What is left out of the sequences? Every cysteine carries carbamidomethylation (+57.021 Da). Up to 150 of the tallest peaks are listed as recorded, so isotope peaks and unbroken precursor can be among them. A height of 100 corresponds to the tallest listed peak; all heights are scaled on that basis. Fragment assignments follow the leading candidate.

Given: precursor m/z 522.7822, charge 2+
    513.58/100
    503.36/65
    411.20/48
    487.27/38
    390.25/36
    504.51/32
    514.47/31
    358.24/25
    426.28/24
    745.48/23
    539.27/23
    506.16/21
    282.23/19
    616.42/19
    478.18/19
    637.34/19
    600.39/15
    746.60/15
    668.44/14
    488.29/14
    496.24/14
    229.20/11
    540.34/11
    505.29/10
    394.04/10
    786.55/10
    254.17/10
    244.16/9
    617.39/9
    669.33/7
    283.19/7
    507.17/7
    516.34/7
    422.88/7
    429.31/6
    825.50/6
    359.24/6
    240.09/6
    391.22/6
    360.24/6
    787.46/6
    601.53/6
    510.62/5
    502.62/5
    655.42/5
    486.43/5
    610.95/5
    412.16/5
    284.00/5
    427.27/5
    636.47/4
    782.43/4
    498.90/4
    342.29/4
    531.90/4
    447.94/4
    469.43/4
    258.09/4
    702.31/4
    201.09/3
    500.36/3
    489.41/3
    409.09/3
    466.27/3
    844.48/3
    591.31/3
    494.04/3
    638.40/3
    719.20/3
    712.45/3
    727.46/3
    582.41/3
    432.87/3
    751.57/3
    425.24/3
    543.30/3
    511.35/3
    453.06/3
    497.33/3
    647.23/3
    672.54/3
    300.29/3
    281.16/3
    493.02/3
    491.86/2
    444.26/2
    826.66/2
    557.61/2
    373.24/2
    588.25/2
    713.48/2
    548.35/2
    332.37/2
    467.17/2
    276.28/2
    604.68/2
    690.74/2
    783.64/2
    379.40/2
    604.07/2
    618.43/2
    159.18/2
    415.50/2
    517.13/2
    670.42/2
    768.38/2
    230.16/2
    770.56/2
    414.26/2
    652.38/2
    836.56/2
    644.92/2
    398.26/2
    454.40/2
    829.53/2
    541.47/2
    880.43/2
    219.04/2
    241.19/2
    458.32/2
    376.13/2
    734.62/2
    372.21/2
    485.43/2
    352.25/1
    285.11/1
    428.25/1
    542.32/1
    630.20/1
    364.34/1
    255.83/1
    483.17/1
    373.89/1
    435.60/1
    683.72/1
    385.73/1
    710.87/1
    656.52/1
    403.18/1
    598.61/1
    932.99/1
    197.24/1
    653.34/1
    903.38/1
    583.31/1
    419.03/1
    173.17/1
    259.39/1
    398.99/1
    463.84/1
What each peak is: 276.28 is y2, 390.25 is y3, 503.36 is y4, 616.42 is y5, 745.48 is y6, 844.48 is y7, 201.09 is b2, 300.29 is b3, 429.31 is b4, 655.42 is b6, 727.46 is y6-H2O, 282.23 is b3-H2O, 411.20 is b4-H2O, 637.34 is b6-H2O, 513.58 is precursor-H2O^2+, 391.22 is y3 M+1, 412.16 is b4-H2O M+1, 617.39 is y5 M+1, 638.40 is b6-H2O M+1, 656.52 is b6 M+1
Putative IDs: {"EAVEILNEK": "99%"}
Mods: none
Formula: C45H77N11O17
Calculated monoisotopic mass: 1043.5499 Da
Precursor error: -0.0 ppm
Matched intensity: 37%
Precursor neutral mass: 1043.550 Da
Stretches of unproven order: E1-A2, E8-K9

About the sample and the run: Species of origin: Eubacterium limosum. Sample details: strain: ATCC 8486; genome: CP019962.1; material: cells; treatment: gamma-butyrobetaine as growth substrate; dose: 50 mM; medium: defined anaerobic low salt medium. The digest was prepared with trypsin. Instrument for these spectra: Orbitrap Fusion. Low-resolution MS/MS; allow 0.5 m/z on fragment masses.